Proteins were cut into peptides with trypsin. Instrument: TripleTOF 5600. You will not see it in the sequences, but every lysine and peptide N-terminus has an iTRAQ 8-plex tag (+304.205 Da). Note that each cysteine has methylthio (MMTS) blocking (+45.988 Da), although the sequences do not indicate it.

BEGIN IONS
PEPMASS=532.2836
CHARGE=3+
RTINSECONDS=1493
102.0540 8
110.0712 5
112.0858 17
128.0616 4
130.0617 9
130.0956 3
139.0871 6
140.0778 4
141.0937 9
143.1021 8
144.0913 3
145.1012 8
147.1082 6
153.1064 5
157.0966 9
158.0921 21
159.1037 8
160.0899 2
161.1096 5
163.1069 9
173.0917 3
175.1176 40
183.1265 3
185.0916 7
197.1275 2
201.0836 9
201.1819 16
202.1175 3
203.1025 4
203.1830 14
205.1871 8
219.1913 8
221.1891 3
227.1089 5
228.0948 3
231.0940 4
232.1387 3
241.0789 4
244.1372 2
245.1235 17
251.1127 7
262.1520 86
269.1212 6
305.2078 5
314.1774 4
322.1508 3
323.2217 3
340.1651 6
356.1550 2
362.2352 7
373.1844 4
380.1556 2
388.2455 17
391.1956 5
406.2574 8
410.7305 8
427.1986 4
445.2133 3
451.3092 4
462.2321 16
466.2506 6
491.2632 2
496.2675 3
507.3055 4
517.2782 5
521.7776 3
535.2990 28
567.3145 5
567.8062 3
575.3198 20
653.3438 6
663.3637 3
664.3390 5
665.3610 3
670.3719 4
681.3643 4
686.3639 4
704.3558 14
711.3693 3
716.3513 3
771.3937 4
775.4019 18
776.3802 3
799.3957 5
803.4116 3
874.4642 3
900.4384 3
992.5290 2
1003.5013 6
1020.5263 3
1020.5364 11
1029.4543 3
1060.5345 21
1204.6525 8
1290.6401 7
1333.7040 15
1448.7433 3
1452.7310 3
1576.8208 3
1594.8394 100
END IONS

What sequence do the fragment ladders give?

A neutral mass of 1593.829 Da follows from the precursor at m/z 532.2836 with charge 3+.

y ions read from the C-terminal end; the starting point is water plus a proton (19.018):
y1 175.1176: +156.0998 = R
y2 262.1520: +87.0344 = S
y3 391.1956: +129.0436 = E
y4 462.2321: +71.0365 = A
y5 575.3198: +113.0877 = L/I
y6 704.3558: +129.0360 = E
y7 775.4019: +71.0461 = A
y9 1060.5345: +285.1326 = a gap that fits E + R, or V + W (order open)
Beyond the last y ion, up to the whole peptide (MH+): 534.30 = a gap that fits E + T, or M + V, after taking off the terminal +304.21 (order open)

Here is the b series, read from the N-terminus and starting from a proton (1.007):
b1 406.2574: +405.2501 = T with the terminal +304.21
b2 535.2990: +129.0416 = E
b3 664.3390: +129.0400 = E
b 1020.5263: +356.1873 = residues not identified by this step
b 1204.6525: +184.1262 = a gap that fits A + L/I (order open)
b 1333.7040: +129.0515 = E
Delta mass, final b ion to full peptide (MH+ minus water): 243.12 = a gap that fits R + S (order open)

Joining the ladders at b 664.3390 and y 775.4019: 156.10 = R

We match the spectrum to TEERAELAESR, calculated mass 1593.827 Da. The masses do not tell L from I, so that choice is not read from the ladders.

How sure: secure
Peak assignments: 1594.8394 is precursor; 262.1520 is y2; 175.1176 is y1; 535.2990 is b2; 158.0921 is y1-NH3; 1060.5345 is y9; 575.3198 is y5; 775.4019 is y7; 245.1235 is y2-NH3; 112.0858 is imm. R-NH3; 462.2321 is y4; 1333.7040 is b9; 704.3558 is y6; 102.0540 is imm. E; 406.2574 is b1; 1204.6525 is b8; 410.7305 is b4(2+); 466.2506 is y8(2+); 1003.5013 is b6-NH3; 391.1956 is y3; 664.3390 is b3; 567.3145 is b7(2+); 507.3055 is a2; 373.1844 is y3-H2O; 874.4642 is b5-NH3; 1020.5263 is b6; 803.4116 is b4-NH3; 521.7776 is y9-H2O(2+); 992.5290 is a6; 244.1372 is y2-H2O